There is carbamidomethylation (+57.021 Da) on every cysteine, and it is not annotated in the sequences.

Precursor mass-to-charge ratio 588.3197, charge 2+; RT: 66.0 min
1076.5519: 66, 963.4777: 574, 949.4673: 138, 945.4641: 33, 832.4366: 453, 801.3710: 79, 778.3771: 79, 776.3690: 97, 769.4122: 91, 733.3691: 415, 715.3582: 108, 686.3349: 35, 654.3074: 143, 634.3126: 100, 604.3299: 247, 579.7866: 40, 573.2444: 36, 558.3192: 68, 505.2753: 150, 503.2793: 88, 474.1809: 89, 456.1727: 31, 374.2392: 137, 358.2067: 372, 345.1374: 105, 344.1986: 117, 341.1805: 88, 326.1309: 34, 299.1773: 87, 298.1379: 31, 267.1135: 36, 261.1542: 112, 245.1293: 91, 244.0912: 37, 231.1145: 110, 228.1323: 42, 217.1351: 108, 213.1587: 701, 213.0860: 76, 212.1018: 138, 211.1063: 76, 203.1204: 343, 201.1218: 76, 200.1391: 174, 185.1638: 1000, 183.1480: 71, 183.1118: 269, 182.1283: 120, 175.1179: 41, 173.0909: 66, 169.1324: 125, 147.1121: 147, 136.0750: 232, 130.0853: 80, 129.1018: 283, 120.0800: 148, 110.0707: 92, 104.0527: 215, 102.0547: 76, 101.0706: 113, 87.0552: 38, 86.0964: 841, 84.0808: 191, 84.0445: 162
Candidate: VLMVETENIK
Match confidence: 0.99
Modifications: none | Precursor error: -1.6 ppm | Intensity explained: 67% | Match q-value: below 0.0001 | Residues whose order the peaks leave open: N8-I9
Peaks accounted for: 84.0445 imm. E-H2O, 84.0808 imm. K-NH3, 86.0964 imm. L/I, 87.0552 imm. N, 102.0547 imm. E, 104.0527 imm. M, 129.1018 y(1)-H2O, 130.0853 y(1)-NH3, 147.1121 y(1), 185.1638 a(2), 200.1391 internal-NI-CO, 203.1204 internal-MV-CO, 213.1587 b(2), 217.1351 internal-LM-CO, 228.1323 internal-NI, 231.1145 internal-MV, 244.0912 internal-EN, 245.1293 internal-LM, 344.1986 b(3), 345.1374 internal-TEN, 374.2392 y(3), 474.1809 internal-ETEN, 503.2793 y(4), 604.3299 y(5), 715.3582 y(6)-H2O, 733.3691 y(6), 832.4366 y(7), 945.4641 y(8)-H2O, 963.4777 y(8), 1076.5519 y(9)

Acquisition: The sample comes from Mytilus edulis. The study tests how isolated mitochondria of the blue mussel respond to acute hypoxia-reoxygenation stress (10 min anoxia then 15 min reoxygenation) compared with normoxic controls. Enriched mitochondrial phosphoproteins were analysed by label-free LC-MS/MS in five biological replicates per condition. Recorded for this sample: material: digestive gland mitochondria; extract: phosphoprotein enrichment; treatment: normoxic control. The protein sample was treated with trypsin for digestion. Data acquired on Q Exactive.